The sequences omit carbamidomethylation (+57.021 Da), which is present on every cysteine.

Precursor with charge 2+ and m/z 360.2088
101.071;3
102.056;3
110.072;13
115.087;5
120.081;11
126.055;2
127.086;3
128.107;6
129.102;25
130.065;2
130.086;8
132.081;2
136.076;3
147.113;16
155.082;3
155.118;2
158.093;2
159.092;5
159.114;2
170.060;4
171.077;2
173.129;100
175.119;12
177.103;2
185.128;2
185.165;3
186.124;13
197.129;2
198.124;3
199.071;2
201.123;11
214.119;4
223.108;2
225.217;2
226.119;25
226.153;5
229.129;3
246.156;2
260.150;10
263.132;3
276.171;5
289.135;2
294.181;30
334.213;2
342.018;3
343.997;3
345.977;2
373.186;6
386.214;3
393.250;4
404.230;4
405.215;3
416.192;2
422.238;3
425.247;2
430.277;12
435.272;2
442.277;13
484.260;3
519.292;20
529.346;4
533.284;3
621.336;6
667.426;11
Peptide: SLPGAFK
Match probability: 0.75
Not ruled out: nothing close
Observed mass: 718.403 Da
Fragment matches: 120.081 = immonium F | 127.086 = internal-PG-CO | 129.102 = y1-H2O | 130.086 = y1-NH3 | 147.113 = y1 | 155.082 = internal-PG | 173.129 = a2 | 201.123 = b2 | 226.119 = internal-PGA | 260.150 = y5²⁺ | 276.171 = y2-H2O | 294.181 = y2 | 373.186 = internal-PGAF | 404.230 = y4-H2O | 405.215 = y4-NH3 | 422.238 = y4 | 519.292 = y5

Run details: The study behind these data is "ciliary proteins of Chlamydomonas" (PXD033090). The sample was taken from Chlamydomonas reinhardtii. Experimental condition: strain: 21gr (CC-1690, mt+); genotype: wild type; material: cilia. Enzyme used for proteolysis: trypsin. Instrument = Q Exactive HF; fragmentation = HCD.